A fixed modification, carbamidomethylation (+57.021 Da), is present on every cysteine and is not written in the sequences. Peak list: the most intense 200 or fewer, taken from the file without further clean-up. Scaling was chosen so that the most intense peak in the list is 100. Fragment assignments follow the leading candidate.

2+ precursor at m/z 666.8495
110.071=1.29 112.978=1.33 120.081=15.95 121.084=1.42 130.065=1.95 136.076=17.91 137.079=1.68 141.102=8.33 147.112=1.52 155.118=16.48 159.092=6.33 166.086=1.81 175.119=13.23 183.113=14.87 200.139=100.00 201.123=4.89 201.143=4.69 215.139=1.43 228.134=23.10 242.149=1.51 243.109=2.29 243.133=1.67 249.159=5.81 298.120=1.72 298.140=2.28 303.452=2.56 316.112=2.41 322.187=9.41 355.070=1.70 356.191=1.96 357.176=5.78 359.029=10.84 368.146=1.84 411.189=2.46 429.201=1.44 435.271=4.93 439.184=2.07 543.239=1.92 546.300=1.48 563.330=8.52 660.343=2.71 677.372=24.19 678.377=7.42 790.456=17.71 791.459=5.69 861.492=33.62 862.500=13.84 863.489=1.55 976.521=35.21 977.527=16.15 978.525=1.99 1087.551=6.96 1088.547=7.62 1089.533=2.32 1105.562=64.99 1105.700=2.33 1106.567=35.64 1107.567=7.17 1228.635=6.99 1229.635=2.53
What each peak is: 175.119 y1 | 322.187 y2 | 435.271 y3 | 563.330 y4 | 677.372 y5 | 790.456 y6 | 861.492 y7 | 976.521 y8 | 1105.562 y9 | 228.134 b2 | 357.176 b3 | 543.239 b5 | 546.300 y4-NH3 | 660.343 y5-NH3 | 1087.551 y9-H2O | 200.139 a2 | 215.139 IE-CO internal | 242.149 QL internal | 243.109 NQ internal | 243.133 IE internal | 316.112 EDA internal | 356.191 LNQ internal | 429.201 IEDA internal | 120.081 immonium F | 121.084 immonium F iso1 | 201.143 a2 iso1 | 678.377 y5 iso1 | 791.459 y6 iso1 | 862.500 y7 iso1 | 977.527 y8 iso1 | 978.525 y8 iso2 | 1088.547 y9-H2O iso1 | 1106.567 y9 iso1 | 1107.567 y9 iso2
Peptide candidates:
  NIEDALNQLFR (99%)
Mass error: +0.8 ppm
Matched intensity: 79%
Cleavages seen: 9 of 10
Protein match: Mucin-16 (MUC16, Q8WXI7)
Observed mass: 1331.684 Da
Stretches of unproven order: N1-I2

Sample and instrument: Sampled organism(s): Homo sapiens. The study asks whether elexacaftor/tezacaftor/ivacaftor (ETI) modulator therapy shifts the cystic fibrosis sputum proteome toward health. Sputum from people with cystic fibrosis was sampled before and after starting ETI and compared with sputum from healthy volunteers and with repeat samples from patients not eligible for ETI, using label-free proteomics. The sample: material: sputum. Proteolytic enzyme: trypsin. These spectra were measured on Q Exactive HF.